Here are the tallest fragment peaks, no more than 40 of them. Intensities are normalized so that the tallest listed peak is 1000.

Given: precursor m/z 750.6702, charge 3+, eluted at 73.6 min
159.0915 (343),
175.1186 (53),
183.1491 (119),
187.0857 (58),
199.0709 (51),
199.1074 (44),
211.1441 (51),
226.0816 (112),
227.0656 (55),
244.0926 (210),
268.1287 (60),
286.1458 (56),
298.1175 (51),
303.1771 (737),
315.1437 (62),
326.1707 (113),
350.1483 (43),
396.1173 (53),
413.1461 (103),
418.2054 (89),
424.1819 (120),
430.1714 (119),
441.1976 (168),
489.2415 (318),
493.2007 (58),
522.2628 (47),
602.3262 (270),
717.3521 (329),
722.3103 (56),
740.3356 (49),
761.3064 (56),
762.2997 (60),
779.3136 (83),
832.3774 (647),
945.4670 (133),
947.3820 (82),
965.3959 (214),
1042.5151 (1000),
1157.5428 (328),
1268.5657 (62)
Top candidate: ENPTSSYWQDPLDDIADQR 0.99
Modifications: none; Calculated monoisotopic mass: 2248.9873 Da; Mass error: +0.7 ppm; Share of listed intensity explained: 91%; Backbone bonds with an ion: 13 of 18; Neutral mass: 2248.989 Da; Order taken from the database: E1-N2, P3-Y7
Fragment ions: 159.0915 -> imm W; 175.1186 -> y1; 183.1491 -> int. PL-28; 199.1074 -> int. PT; 211.1441 -> int. PL; 226.0816 -> b2-18; 227.0656 -> b2-17; 244.0926 -> b2; 303.1771 -> y2; 315.1437 -> int. WQ; 326.1707 -> int. DPL; 350.1483 -> int. YW; 418.2054 -> y3; 424.1819 -> b4-18; 430.1714 -> int. WQD; 441.1976 -> int. DPLD; 489.2415 -> y4; 602.3262 -> y5; 717.3521 -> y6; 722.3103 -> int. PTSSYW; 761.3064 -> b7-18; 762.2997 -> b7-17; 779.3136 -> b7; 832.3774 -> y7; 945.4670 -> y8; 947.3820 -> b8-18; 965.3959 -> b8; 1042.5151 -> y9; 1157.5428 -> y10; 1268.5657 -> y11-17

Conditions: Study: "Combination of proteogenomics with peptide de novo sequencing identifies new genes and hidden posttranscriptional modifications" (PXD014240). Sample origin: Sordaria macrospora. Sample details: strain: R19027 (wild type); genotype: wild type; genome: PRJNA391581; material: mycelium; time: 7 days; medium: BMM liquid medium; method: trypsin digestion, pH 8. Digestion of the proteins employed trypsin.